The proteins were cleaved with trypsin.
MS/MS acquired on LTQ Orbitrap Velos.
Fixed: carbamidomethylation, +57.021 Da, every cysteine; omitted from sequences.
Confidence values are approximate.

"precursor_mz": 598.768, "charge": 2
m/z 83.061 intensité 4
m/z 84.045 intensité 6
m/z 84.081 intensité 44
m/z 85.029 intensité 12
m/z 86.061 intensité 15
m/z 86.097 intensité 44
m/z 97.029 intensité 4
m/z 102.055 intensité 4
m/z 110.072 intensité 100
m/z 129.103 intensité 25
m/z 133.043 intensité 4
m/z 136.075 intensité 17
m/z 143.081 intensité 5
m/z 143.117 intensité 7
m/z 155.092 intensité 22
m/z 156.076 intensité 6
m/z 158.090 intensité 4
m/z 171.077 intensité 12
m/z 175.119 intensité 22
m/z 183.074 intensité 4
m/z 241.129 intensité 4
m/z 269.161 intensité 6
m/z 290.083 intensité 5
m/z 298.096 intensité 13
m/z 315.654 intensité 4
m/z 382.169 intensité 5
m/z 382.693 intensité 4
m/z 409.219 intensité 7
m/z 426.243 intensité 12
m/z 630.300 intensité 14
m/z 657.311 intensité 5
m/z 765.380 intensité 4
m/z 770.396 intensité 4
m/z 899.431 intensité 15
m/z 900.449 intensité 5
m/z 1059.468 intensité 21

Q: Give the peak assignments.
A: [(175.119, "y1 +R"), (426.243, "y4 +PPG"), (657.311, "y6 +AC"), (770.396, "y7 +L"), (899.431, "y8 +E"), (1059.468, "y9 +C"), (298.096, "b2 +HC"), (158.090, "y1-NH3"), (409.219, "y4-NH3"), (84.045, "immonium E-H2O"), (86.097, "immonium L/I"), (102.055, "immonium E"), (110.072, "immonium H"), (133.043, "immonium C(cam)")]

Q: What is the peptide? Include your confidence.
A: {"HCELACPPGR": "confident, 99%"}

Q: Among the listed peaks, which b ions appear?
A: b2.

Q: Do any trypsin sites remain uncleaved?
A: No.